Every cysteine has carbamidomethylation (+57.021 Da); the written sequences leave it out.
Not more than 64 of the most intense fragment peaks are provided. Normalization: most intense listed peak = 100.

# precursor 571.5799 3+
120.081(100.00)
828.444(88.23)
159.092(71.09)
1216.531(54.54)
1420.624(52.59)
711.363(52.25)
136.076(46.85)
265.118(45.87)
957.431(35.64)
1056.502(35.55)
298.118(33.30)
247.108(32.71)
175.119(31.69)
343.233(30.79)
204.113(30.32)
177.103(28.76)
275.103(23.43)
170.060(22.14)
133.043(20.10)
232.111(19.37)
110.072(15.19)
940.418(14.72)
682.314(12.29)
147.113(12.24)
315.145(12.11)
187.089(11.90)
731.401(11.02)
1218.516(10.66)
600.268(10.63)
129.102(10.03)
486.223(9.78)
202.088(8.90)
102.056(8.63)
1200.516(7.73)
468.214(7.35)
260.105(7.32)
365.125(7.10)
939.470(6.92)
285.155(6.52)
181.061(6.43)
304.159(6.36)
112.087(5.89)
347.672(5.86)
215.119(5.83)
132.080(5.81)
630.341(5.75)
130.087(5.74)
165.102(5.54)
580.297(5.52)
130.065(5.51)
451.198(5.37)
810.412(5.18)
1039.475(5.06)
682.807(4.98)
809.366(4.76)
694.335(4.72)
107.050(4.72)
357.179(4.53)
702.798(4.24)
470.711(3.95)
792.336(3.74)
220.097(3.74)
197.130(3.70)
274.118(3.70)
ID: EYGFCVMDNHRER
Reliability: 99%
Calculated monoisotopic mass: 1711.7195 Da; Precursor error: -1.0 ppm; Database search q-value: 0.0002; From protein: DNA topoisomerase 1 (Top1, Q9WUL0); Position in protein: 339-351; Organism: Rattus norvegicus; Residues the ladder does not order: E1-Y2, G3-F4, M7-D8, N9-R11
Assigned peaks:
120.081(100.00) immonium F
828.444(88.23) ?
159.092(71.09) ?
1216.531(54.54) y9
1420.624(52.59) y11
711.363(52.25) y5
136.076(46.85) immonium Y
265.118(45.87) a2
957.431(35.64) y7
1056.502(35.55) y8
298.118(33.30) ?
247.108(32.71) ?
175.119(31.69) y1
343.233(30.79) ?
204.113(30.32) ?
177.103(28.76) ?
275.103(23.43) b2-18
170.060(22.14) ?
133.043(20.10) immonium C(cam)
232.111(19.37) internal-CV-28
110.072(15.19) immonium H
940.418(14.72) ?
682.314(12.29) ?
147.113(12.24) ?
315.145(12.11) ?
187.089(11.90) ?
731.401(11.02) ?
1218.516(10.66) ?
600.268(10.63) ?
129.102(10.03) ?
486.223(9.78) ?
202.088(8.90) ?
102.056(8.63) a1
1200.516(7.73) ?
468.214(7.35) ?
260.105(7.32) internal-CV
365.125(7.10) internal-GFC
939.470(6.92) ?
285.155(6.52) ?
181.061(6.43) ?
304.159(6.36) y2
112.087(5.89) immonium R-17
347.672(5.86) y5-17^2
215.119(5.83) ?
132.080(5.81) ?
630.341(5.75) ?
130.087(5.74) ?
165.102(5.54) ?
580.297(5.52) y4-17
130.065(5.51) ?
451.198(5.37) ?
810.412(5.18) ?
1039.475(5.06) y8-17
682.807(4.98) ?
809.366(4.76) y6-17
694.335(4.72) y5-17
107.050(4.72) ?
357.179(4.53) ?
702.798(4.24) ?
470.711(3.95) y7-17^2
792.336(3.74) ?
220.097(3.74) ?
197.130(3.70) ?
274.118(3.70) ?

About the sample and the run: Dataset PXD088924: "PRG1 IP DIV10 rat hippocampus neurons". Source species: Rattus norvegicus. The sample: material: primary hippocampal neurons, immunoprecipitate; time: 10 days in vitro. Proteolysis was carried out with trypsin. The data come from Q Exactive HF-X. Note that fragments of known charge are reported as if singly charged.